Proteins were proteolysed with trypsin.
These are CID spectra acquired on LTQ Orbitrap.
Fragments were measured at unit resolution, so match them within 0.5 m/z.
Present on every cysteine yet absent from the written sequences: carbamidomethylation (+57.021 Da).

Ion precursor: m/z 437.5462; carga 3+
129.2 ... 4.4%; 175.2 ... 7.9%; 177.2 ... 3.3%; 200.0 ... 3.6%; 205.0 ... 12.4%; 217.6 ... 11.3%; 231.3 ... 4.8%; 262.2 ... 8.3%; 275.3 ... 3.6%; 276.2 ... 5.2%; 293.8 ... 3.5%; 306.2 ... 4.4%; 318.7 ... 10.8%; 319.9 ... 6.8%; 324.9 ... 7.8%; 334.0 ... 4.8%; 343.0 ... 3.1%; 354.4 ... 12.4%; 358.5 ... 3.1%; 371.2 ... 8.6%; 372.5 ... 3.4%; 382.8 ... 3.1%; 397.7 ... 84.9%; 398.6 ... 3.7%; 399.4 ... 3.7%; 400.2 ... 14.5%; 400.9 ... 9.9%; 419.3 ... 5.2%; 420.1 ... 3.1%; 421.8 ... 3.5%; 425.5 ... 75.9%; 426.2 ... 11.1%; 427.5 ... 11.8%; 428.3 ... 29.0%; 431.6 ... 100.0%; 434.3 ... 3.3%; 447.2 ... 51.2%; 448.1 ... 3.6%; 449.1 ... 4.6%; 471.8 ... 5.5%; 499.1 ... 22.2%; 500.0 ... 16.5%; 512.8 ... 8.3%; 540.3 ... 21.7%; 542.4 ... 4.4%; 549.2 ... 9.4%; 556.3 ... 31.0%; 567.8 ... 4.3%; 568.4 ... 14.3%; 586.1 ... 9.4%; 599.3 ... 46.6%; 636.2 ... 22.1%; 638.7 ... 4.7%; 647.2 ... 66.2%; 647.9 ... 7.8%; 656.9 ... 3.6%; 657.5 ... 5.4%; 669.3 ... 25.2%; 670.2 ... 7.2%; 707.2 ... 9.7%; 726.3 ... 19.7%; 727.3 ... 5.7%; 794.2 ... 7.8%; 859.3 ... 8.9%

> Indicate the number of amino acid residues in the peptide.
It has 12 residues.

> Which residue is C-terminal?
Residue: arginine (R).

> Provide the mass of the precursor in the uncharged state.
1309.617 Da, where the mass equals 3 times (m/z − 1.00728).

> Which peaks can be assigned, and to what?
ion	m/z
y1	175.2
b2	200.0
y3 2+	217.6
y5 2+	318.7
y6 2+	354.4
y10 3+	371.2
y7 2+	397.7
b4-H2O	400.2
p-H2O 3+	431.6
y3	434.3
y8 2+	447.2
b5-H2O	499.1
y9 2+	512.8
y4	549.2
y10 2+	556.3
y5	636.2
y6	707.2
b9-H2O	859.3

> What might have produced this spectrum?
1. QASMVSASDMKR	near certain, 99%